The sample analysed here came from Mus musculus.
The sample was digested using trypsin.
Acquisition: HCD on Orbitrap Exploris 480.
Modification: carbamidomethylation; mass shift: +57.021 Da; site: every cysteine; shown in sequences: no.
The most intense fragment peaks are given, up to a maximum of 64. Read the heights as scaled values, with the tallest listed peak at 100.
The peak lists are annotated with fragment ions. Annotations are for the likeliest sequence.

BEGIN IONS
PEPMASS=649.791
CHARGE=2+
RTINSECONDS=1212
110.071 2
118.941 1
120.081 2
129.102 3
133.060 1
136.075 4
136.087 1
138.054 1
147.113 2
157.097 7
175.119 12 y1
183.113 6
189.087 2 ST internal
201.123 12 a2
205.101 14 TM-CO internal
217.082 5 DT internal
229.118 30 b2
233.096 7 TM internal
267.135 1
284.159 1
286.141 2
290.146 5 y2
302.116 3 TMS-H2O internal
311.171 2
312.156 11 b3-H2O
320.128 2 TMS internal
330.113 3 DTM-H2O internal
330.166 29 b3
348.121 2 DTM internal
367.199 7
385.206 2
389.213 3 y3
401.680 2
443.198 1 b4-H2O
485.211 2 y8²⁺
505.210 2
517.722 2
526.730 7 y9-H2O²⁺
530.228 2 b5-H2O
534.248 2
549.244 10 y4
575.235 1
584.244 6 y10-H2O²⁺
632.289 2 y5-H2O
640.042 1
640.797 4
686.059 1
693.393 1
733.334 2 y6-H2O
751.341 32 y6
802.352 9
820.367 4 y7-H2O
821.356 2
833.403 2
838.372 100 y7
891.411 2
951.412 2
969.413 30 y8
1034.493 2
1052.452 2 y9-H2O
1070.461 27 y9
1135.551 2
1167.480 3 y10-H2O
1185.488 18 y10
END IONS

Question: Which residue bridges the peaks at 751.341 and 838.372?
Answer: The difference is 87.031, which corresponds to serine (S), residue mass 87.032.

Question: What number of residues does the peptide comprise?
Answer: 11 amino acid residues.

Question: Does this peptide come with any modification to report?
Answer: Modifications to report: none.

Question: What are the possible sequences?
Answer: LDTMSTTCVDR - 99%